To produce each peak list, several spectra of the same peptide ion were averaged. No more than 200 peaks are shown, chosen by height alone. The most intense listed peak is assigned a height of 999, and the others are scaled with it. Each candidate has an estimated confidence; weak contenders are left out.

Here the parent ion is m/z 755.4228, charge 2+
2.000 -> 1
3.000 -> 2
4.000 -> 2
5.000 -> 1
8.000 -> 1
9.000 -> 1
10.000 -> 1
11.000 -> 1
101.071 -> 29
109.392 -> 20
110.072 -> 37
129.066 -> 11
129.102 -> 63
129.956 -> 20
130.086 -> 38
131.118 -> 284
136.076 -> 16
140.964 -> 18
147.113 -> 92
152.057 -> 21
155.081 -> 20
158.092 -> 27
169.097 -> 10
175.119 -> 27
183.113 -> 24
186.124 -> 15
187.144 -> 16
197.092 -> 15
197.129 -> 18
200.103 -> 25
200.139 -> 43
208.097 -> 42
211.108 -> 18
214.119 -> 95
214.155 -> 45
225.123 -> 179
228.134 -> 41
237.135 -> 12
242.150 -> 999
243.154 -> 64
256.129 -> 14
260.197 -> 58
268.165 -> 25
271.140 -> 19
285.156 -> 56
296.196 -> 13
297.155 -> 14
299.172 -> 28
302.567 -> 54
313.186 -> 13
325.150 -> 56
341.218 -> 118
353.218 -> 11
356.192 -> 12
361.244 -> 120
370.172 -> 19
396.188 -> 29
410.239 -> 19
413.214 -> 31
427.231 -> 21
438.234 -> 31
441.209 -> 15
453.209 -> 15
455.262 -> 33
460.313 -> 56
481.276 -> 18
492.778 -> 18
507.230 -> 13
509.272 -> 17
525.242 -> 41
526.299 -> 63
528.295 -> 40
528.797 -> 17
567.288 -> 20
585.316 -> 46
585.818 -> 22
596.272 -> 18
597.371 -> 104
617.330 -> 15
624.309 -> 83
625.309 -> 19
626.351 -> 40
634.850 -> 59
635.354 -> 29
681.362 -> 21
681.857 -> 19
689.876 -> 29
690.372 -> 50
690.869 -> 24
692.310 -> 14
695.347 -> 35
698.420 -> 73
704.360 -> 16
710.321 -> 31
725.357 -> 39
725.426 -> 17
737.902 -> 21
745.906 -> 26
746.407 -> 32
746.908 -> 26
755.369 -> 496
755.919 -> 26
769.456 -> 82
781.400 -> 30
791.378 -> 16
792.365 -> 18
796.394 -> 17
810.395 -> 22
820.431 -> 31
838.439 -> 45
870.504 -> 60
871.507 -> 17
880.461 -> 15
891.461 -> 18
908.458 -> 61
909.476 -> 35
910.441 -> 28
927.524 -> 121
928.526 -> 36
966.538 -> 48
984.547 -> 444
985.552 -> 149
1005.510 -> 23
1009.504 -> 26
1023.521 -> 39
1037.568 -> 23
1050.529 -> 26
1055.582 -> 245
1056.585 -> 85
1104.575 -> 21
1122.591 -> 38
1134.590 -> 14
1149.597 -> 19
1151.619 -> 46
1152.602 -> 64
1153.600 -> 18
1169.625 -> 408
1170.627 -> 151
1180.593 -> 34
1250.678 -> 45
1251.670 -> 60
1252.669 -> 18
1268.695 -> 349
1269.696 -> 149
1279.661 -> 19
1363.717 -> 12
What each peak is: 147.113 -> y1 +K; 260.197 -> y2 +L; 361.244 -> y3 +T; 460.313 -> y4 +V; 597.371 -> y5 +H; 698.420 -> y6 +T; 769.456 -> y7 +A; 870.504 -> y8 +T; 927.524 -> y9 +G; 984.547 -> y10 +G; 492.778 -> y10++; 1055.582 -> y11 +A; 528.295 -> y11++; 1169.625 -> y12 +N; 585.316 -> y12++; 1268.695 -> y13 +V; 634.850 -> y13++; 242.150 -> b2 +LQ; 341.218 -> b3 +V; 455.262 -> b4 +N; 526.299 -> b5 +A; 1050.529 -> b11; 1149.597 -> b12 +V; 129.102 -> y1-H2O; 130.086 -> y1-NH3; 966.538 -> y10-H2O; 1037.568 -> y11-H2O; 1151.619 -> y12-H2O; 1152.602 -> y12-NH3; 1251.670 -> y13-NH3; 689.876 -> y14-H2O++; 690.372 -> y14-NH3++; 225.123 -> b2-NH3; 438.234 -> b4-NH3; 509.272 -> b5-NH3; 214.155 -> a2; 129.066 -> int. AG; 186.124 -> int. VN-CO; 200.139 -> int. QV-CO; 214.119 -> int. VN; 228.134 -> int. QV; 237.135 -> int. HV; 285.156 -> int. VNA; 413.214 -> int. QVNA; 101.071 -> imm Q; 110.072 -> imm H; 243.154 -> b2 isotope; 528.797 -> y11++ isotope; 585.818 -> y12++ isotope; 635.354 -> y13++ isotope; 690.869 -> y14-NH3++ isotope; 871.507 -> y8 isotope; 928.526 -> y9 isotope; 985.552 -> y10 isotope; 1056.585 -> y11 isotope; 1153.600 -> y12-NH3 isotope; 1170.627 -> y12 isotope; 1252.669 -> y13-NH3 isotope; 1269.696 -> y13 isotope
Top candidate: LQVNAGGTATHVTLK, probability 0.99
Modified residues: none | Calculated monoisotopic mass: 1508.8311 Da | Explained intensity: 67% | Stretches of unproven order: L1-Q2

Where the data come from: The origin of the sample is Escherichia coli. The method of fragmentation was HCD.